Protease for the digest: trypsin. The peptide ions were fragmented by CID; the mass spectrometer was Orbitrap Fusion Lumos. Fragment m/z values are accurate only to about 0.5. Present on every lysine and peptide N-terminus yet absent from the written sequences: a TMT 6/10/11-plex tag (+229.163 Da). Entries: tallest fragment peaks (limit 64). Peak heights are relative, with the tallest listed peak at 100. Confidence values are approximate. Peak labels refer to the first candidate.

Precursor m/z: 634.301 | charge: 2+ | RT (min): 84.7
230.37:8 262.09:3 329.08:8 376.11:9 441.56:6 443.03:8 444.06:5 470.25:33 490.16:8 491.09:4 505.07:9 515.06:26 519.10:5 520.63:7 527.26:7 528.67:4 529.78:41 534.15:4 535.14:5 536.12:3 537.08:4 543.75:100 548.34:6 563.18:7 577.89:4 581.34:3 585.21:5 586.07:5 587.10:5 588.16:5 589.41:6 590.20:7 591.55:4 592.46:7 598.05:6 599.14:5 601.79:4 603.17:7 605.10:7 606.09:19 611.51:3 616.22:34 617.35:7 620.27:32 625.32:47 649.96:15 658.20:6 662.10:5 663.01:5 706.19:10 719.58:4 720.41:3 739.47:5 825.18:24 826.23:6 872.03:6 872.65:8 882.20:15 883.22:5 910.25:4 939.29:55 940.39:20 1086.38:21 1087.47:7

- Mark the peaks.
  - y2, 329.08
- y4, 443.03
- b5-H2O, 587.10
- b5, 605.10
- y5, 606.09
- parent-H2O++, 625.32
- b7, 825.18
- b7 isotope, 826.23
- b8, 882.20
- b8 isotope, 883.22
- b9, 939.29
- b9 isotope, 940.39
- b10, 1086.38
- b10 isotope, 1087.47

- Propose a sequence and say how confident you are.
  {"GFGGGGYGGFY": "99%"}

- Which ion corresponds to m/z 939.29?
  The peak at m/z 939.29 is the ion b9, which here means the first 9 residues (GFGGGGYGG), charge 1+.

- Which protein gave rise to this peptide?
  ATP-dependent RNA helicase DDX3X (DDX3X, O00571), residues 633 to 643 (other genes whose proteins hold it: 1).

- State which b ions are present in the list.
  b5, b7, b8, b9 and b10.

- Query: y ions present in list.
  y2, y4 and y5.